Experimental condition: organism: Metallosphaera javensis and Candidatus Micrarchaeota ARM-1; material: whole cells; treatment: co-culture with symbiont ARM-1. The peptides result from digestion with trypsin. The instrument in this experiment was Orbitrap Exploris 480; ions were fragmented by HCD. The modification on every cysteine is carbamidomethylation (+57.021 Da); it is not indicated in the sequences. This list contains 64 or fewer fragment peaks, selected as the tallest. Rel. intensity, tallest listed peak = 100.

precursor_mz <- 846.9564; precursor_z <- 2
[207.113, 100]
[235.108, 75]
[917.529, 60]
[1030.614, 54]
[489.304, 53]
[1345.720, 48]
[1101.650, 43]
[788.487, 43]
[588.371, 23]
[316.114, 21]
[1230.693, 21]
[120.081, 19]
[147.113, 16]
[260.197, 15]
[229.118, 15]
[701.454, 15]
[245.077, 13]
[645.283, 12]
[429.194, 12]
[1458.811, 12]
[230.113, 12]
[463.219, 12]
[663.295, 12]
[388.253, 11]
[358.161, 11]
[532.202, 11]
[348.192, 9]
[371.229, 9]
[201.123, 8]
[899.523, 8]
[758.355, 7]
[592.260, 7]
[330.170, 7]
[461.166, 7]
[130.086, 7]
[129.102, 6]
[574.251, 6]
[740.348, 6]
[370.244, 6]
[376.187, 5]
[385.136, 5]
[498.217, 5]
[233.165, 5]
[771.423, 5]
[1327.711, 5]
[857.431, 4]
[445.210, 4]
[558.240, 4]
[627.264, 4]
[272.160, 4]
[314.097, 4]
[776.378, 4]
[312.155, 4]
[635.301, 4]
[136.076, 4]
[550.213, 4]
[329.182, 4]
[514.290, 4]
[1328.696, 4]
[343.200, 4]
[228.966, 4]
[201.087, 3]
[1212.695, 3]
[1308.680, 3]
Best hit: SFIDEALESLVTQIK [high, 99%]
Mods: none | Mass error: +0.0 ppm | Share of listed intensity explained: 88% | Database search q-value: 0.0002 | Observed mass: 1691.898 Da
Fragment annotation:
[207.113, 100] <a2>
[235.108, 75] <b2>
[917.529, 60] <y8>
[1030.614, 54] <y9>
[489.304, 53] <y4>
[1345.720, 48] <y12>
[1101.650, 43] <y10>
[788.487, 43] <y7>
[588.371, 23] <y5>
[316.114, 21] <int(DEA)>
[1230.693, 21] <y11>
[120.081, 19] <Imm-F>
[147.113, 16] <y1>
[260.197, 15] <y2>
[229.118, 15] <int(ID)>
[701.454, 15] <y6>
[245.077, 13] <int(DE)>
[645.283, 12] <b6-H2O>
[429.194, 12] <unassigned>
[1458.811, 12] <y13>
[230.113, 12] <int(TQ)>
[463.219, 12] <b4>
[663.295, 12] <b6>
[388.253, 11] <y3>
[358.161, 11] <int(IDE)>
[532.202, 11] <unassigned>
[348.192, 9] <b3>
[371.229, 9] <y3-NH3>
[201.123, 8] <int(SL)>
[899.523, 8] <y8-H2O>
[758.355, 7] <unassigned>
[592.260, 7] <b5>
[330.170, 7] <unassigned>
[461.166, 7] <unassigned>
[130.086, 7] <y1-NH3>
[129.102, 6] <y1-H2O>
[574.251, 6] <b5-H2O>
[740.348, 6] <unassigned>
[370.244, 6] <y3-H2O>
[376.187, 5] <int(FID)>
[385.136, 5] <unassigned>
[498.217, 5] <unassigned>
[233.165, 5] <unassigned>
[771.423, 5] <unassigned>
[1327.711, 5] <y12-H2O>
[857.431, 4] <unassigned>
[445.210, 4] <b4-H2O>
[558.240, 4] <unassigned>
[627.264, 4] <unassigned>
[272.160, 4] <unassigned>
[314.097, 4] <unassigned>
[776.378, 4] <b7>
[312.155, 4] <unassigned>
[635.301, 4] <a6>
[136.076, 4] <unassigned>
[550.213, 4] <unassigned>
[329.182, 4] <int(VTQ)>
[514.290, 4] <unassigned>
[1328.696, 4] <y12-NH3>
[343.200, 4] <int(TQI)>
[228.966, 4] <unassigned>
[201.087, 3] <int(EA)>
[1212.695, 3] <unassigned>
[1308.680, 3] <unassigned>